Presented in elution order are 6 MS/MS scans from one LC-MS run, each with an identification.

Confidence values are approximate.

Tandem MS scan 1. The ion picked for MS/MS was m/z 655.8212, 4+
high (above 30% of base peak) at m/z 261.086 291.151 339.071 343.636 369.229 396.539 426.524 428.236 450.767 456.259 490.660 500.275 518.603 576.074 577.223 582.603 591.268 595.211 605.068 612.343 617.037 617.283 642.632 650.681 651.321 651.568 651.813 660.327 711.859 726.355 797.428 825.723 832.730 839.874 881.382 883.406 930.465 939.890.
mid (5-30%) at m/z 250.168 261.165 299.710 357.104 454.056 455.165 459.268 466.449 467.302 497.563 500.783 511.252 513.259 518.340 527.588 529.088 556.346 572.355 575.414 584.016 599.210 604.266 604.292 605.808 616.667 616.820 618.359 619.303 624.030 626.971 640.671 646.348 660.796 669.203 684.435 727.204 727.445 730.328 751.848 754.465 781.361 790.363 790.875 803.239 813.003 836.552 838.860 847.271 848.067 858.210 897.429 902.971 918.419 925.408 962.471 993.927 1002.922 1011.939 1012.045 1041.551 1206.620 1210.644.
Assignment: RSKIISSSSDGSNMEGESSYSKRK
Certainty: 90%
PTMs: none
Molecular formula: C105H178N34O42S
Precursor mass error: -0.1 ppm
Ion assignments: [(518.340, "y(4)"), (428.236, "y(7)++"), (1041.551, "y(9)"), (651.321, "y(11)++"), (751.848, "y(13)++"), (881.382, "y(16)++"), (1011.939, "y(19)++"), (299.710, "b(5)++"), (660.327, "b(13)++"), (790.363, "b(15)++"), (883.406, "b(17)++"), (1002.922, "y(19)-H2O++"), (467.302, "b(4)-H2O"), (754.465, "b(7)-H2O"), (651.813, "b(13)-NH3++"), (781.361, "b(15)-H2O++"), (918.419, "b(18)-NH3++"), (651.568, "precursor-NH3++++")]

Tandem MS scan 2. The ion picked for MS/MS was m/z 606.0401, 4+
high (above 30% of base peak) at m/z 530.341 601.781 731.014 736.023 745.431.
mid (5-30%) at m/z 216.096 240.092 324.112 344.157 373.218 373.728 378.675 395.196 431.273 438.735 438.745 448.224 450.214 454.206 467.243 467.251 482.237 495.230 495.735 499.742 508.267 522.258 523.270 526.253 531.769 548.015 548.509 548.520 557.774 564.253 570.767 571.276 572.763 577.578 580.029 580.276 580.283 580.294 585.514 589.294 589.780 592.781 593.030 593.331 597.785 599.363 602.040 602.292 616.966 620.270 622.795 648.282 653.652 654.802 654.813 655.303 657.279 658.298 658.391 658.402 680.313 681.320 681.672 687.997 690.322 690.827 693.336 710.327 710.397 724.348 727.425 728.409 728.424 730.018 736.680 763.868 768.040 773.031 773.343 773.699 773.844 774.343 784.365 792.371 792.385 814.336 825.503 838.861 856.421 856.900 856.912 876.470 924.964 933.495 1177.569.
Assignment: SQQTQHKGFAMDEGMSQVRKQ
Certainty: 99%
PTMs: none
Molecular formula: C99H161N33O34S2
Precursor mass error: -0.5 ppm
Ion assignments: [(431.273, "y(3)"), (530.341, "y(4)"), (658.402, "y(5)"), (745.431, "y(6)"), (373.218, "y(6)++"), (876.470, "y(7)"), (438.735, "y(7)++"), (933.495, "y(8)"), (467.251, "y(8)++"), (531.769, "y(9)++"), (1177.569, "y(10)"), (589.294, "y(10)++"), (654.802, "y(11)++"), (690.322, "y(12)++"), (763.868, "y(13)++"), (792.371, "y(14)++"), (856.421, "y(15)++"), (571.276, "y(15)+++"), (616.966, "y(16)+++"), (693.336, "y(18)+++"), (736.023, "y(19)+++"), (216.096, "b(2)"), (344.157, "b(3)"), (710.327, "b(6)"), (448.224, "b(8)++"), (622.795, "b(11)++"), (680.313, "b(12)++"), (773.343, "b(14)++"), (838.861, "b(15)++"), (727.425, "y(6)-H2O"), (728.409, "y(6)-NH3"), (580.283, "y(10)-H2O++"), (681.320, "y(12)-H2O++"), (601.781, "precursor-NH3++++"), (495.230, "internal QTQH"), (655.303, "y(11)++ isotope"), (690.827, "y(12)++ isotope"), (773.844, "b(14)++ isotope")]

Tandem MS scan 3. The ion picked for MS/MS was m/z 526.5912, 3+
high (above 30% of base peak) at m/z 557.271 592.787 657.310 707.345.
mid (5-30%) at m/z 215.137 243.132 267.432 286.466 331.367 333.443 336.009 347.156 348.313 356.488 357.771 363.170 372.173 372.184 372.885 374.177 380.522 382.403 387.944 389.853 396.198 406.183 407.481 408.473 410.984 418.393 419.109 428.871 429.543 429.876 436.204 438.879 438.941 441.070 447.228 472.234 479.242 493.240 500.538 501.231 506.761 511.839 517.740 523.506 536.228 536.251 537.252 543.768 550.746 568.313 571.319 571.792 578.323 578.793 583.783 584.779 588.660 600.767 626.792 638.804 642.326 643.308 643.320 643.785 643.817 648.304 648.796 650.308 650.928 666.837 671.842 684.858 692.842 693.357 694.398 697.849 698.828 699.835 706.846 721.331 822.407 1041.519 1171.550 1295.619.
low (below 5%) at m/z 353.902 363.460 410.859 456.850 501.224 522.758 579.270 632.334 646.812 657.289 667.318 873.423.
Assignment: LEEAKNHYQAEVF
Certainty: 99%
PTMs: none
Molecular formula: C71H104N18O23
Precursor mass error: -0.3 ppm
Ion assignments: [(243.132, "b(2)"), (372.173, "b(3)"), (571.319, "b(5)"), (822.407, "b(7)"), (493.240, "b(8)++"), (557.271, "b(9)++"), (592.787, "b(10)++"), (657.310, "b(11)++"), (706.846, "b(12)++"), (447.228, "y(4)-H2O"), (583.783, "b(10)-H2O++"), (1295.619, "b(11)-H2O"), (648.304, "b(11)-H2O++"), (648.796, "b(11)-NH3++"), (697.849, "b(12)-H2O++"), (215.137, "a(2)")]

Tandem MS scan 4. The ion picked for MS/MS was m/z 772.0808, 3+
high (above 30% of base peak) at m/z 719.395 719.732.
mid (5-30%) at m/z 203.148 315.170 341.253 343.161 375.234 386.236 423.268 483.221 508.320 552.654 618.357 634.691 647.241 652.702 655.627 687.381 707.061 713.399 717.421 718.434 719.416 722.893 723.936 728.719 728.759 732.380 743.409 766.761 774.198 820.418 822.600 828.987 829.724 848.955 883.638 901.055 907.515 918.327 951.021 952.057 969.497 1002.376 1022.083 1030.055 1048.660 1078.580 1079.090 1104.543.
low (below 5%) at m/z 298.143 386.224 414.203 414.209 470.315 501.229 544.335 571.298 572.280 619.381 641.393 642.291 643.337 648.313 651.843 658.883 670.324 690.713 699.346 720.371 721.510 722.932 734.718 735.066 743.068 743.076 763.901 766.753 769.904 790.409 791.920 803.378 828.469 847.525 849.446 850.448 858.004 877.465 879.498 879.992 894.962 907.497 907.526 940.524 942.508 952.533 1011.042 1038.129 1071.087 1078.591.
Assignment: SAPSASGTPNKETAGLKVGVSSRI
Certainty: 99%
PTMs: none
Molecular formula: C97H168N30O35
Precursor mass error: -3.6 ppm
Ion assignments: [(375.234, "y(3)"), (618.357, "y(6)"), (717.421, "y(7)"), (423.268, "y(8)++"), (508.320, "y(10)++"), (658.883, "y(13)++"), (722.932, "y(14)++"), (828.469, "y(16)++"), (907.515, "y(18)++"), (951.021, "y(19)++"), (1030.055, "y(21)++"), (1078.591, "y(22)++"), (719.395, "y(22)+++"), (743.076, "y(23)+++"), (343.161, "b(4)"), (414.203, "b(5)"), (501.229, "b(6)"), (848.955, "b(18)++"), (877.465, "b(19)++"), (942.508, "y(19)-NH3++"), (483.221, "b(6)-H2O"), (790.409, "b(17)-H2O++"), (315.170, "a(4)"), (719.732, "y(22)+++ isotope"), (743.409, "y(23)+++ isotope")]

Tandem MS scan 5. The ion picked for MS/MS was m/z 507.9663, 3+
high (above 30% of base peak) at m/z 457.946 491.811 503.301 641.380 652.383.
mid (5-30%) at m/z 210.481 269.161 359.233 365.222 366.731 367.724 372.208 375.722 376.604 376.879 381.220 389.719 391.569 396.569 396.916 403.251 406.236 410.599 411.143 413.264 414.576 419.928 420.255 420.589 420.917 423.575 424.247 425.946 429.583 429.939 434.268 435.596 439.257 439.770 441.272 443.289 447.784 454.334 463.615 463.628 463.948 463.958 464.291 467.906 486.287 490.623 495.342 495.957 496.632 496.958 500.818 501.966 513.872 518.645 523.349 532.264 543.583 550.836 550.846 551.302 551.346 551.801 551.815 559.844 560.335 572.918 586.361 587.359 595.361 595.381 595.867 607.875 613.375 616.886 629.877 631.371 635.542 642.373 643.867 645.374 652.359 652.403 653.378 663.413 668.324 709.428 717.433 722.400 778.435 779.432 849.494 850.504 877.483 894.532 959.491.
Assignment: TGLRGGVHVKLANLS
Certainty: 99%
PTMs: none
Molecular formula: C66H116N22O19
Precursor mass error: -1.1 ppm
Ion assignments: [(441.272, "y(8)++"), (641.380, "b(7)"), (778.435, "b(8)"), (389.719, "b(8)++"), (439.257, "b(9)++"), (503.301, "b(10)++"), (559.844, "b(11)++"), (595.361, "b(12)++"), (652.383, "b(13)++"), (550.836, "b(11)-H2O++"), (586.361, "b(12)-H2O++"), (643.867, "b(13)-NH3++"), (613.375, "a(7)"), (501.966, "precursor-H2O+++"), (595.867, "b(12)++ isotope")]

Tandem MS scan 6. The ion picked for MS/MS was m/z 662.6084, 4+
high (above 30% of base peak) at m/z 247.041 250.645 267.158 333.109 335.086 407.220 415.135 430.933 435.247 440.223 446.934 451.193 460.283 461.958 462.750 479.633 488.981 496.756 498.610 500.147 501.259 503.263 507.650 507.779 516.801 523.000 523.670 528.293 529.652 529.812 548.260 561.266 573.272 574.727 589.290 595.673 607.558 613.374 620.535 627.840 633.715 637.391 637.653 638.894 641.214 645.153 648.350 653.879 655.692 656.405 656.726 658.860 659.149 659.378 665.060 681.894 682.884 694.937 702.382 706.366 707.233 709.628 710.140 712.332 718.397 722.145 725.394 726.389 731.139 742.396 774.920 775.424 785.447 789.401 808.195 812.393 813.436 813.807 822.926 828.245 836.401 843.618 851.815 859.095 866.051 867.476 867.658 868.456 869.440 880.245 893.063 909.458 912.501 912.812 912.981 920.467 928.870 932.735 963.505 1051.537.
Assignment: RTWGLQATNAVSPLKEQIMAFASK
Certainty: 90%
PTMs: none
Molecular formula: C118H191N33O34S
Precursor mass error: +3.5 ppm
Ion assignments: [(725.394, "y(13)++"), (774.920, "y(14)++"), (867.476, "y(16)++"), (501.259, "b(4)"), (742.396, "b(6)"), (813.436, "b(7)"), (407.220, "b(7)++"), (868.456, "b(16)-NH3++"), (775.424, "y(14)++ isotope")]

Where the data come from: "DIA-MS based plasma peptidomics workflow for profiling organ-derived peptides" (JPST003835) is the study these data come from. The sample derives from Mus musculus. Sample details: material: muscle; extract: endogenous peptide extract. Undigested sample; no protease applied. Instrument | timsTOF HT.